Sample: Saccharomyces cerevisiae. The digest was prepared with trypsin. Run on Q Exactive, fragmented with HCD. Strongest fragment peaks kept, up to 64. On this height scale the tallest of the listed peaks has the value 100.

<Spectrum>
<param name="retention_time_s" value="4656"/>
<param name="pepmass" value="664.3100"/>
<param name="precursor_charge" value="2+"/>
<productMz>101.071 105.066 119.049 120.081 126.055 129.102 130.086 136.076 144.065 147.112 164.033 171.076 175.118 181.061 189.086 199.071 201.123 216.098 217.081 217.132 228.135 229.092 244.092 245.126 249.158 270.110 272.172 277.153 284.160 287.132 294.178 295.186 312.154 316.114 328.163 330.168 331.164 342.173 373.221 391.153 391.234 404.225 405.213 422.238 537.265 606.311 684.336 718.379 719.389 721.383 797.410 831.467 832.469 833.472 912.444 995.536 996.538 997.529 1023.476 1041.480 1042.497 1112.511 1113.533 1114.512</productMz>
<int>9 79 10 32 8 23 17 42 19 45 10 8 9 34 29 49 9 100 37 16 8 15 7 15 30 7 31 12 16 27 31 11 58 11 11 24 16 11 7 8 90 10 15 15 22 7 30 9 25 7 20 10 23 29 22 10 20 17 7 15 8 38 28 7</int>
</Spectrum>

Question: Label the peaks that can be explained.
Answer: 147.11 -> y1 +K; 294.18 -> y2 +F; 422.24 -> y3 +Q; 537.27 -> y4 +D; 684.34 -> y5 +F; 797.41 -> y6 +L; 912.44 -> y7 +D; 1041.48 -> y8 +E; 1112.51 -> y9 +A; 216.10 -> b2 +SQ; 287.13 -> b3 +A; 129.10 -> y1-H2O; 130.09 -> y1-NH3; 277.15 -> y2-NH3; 404.23 -> y3-H2O; 405.21 -> y3-NH3; 1023.48 -> y8-H2O; 199.07 -> b2-NH3; 270.11 -> b3-NH3; 316.11 -> int. AED; 101.07 -> imm. Q; 120.08 -> imm. F

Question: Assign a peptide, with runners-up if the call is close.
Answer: SQAEDLFDQFK (0.99)

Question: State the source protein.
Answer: ADP-ribosylation factor GTPase-activating protein GLO3 (GLO3, P38682), residues 256 to 266.

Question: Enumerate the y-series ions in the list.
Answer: y1, y2, y3, y4, y5, y6, y7, y8 and y9.